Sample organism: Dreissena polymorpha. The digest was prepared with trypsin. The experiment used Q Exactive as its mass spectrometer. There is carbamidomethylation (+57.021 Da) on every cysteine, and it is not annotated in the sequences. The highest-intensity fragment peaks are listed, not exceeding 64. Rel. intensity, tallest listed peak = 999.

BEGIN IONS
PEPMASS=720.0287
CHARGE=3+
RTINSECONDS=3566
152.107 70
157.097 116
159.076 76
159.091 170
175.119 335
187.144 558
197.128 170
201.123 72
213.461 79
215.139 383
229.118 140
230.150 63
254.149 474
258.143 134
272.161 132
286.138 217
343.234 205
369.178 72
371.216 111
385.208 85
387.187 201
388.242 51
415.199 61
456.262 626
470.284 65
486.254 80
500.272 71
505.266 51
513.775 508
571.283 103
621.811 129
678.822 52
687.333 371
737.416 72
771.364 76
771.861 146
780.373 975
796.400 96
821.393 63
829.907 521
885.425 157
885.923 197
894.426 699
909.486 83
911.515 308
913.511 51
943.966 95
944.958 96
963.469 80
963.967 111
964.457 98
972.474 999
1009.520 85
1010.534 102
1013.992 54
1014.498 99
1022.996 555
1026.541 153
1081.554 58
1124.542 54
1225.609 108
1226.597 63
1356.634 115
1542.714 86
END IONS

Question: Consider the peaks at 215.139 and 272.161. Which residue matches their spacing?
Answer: With a residue mass of 57.021, glycine (G) matches the gap of 57.022.

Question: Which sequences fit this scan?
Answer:
1. ITGVEVWMTDDSSHLVGRR (99%)

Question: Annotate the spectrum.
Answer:
int GV: 157.097
int TG: 159.076
immonium W: 159.091
y1: 175.119
a2: 187.144
b2-H2O: 197.128
int VE-CO: 201.123
b2: 215.139
int VE: 229.118
b3-H2O: 254.149
int TGV: 258.143
b3: 272.161
int GVE: 286.138
y3-NH3: 371.216
int GVEV: 385.208
int TGVE: 387.187
y3: 388.242
int EVW: 415.199
y8²⁺: 456.262
y4-NH3: 470.284
b5: 500.272
y9-NH3²⁺: 505.266
y9²⁺: 513.775
y10²⁺: 571.283
y11²⁺: 621.811
y12-NH3²⁺: 678.822
y12²⁺: 687.333
y13-H2O²⁺: 771.364
y13-NH3²⁺: 771.861
y13²⁺: 780.373
y14-NH3²⁺: 821.393
y14²⁺: 829.907
y15-H2O²⁺: 885.425
b16²⁺: 885.923
y15²⁺: 894.426
y8: 911.515
y16²⁺: 943.966
y17-H2O²⁺: 963.469
y17-NH3²⁺: 963.967
y17²⁺: 972.474
y9-NH3: 1009.520
y18-H2O²⁺: 1013.992
y18-H2O²⁺ M+1: 1014.498
y18²⁺: 1022.996
y9: 1026.541
y10-NH3: 1124.542
y12-NH3: 1356.634
y13-NH3: 1542.714

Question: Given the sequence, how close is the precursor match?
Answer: The calculated value is m/z 720.0285, and the resulting error is +0.3 ppm.

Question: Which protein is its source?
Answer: Jacalin-type lectin domain-containing protein (DPMN_032081, A0A9D4M163), residues 81 to 99.